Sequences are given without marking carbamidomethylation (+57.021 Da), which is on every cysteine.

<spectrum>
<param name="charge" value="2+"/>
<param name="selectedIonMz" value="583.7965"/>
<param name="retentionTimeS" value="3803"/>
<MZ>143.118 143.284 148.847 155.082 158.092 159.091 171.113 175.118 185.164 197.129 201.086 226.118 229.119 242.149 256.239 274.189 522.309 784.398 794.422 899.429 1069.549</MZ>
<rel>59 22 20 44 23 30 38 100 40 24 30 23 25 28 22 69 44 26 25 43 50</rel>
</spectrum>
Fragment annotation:
175.118  y1
522.309  y4
784.398  y6
899.429  y7
1069.549  y9
155.082  b2
158.092  y1-NH3
143.118  int GI-CO
171.113  int GI
229.119  int ID
Best candidate: PGIDFDALYR (99%)
Elemental formula: C54H79N13O16; Theoretical neutral mass: 1165.5768 Da; Precursor mass error: +1.4 ppm; Bonds covered: 6 of 9; Residues the ladder does not order: F5-D6, A7-Y9

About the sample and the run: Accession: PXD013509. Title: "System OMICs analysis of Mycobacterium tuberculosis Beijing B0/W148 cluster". Sample species: Mycobacterium tuberculosis. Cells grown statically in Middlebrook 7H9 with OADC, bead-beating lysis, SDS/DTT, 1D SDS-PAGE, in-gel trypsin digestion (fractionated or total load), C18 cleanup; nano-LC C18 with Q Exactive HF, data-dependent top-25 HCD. Recorded for this sample: material: cells; medium: Middlebrook 7H9 with OADC; extract: whole-cell lysate, in-gel trypsin digest. Proteolysis: trypsin.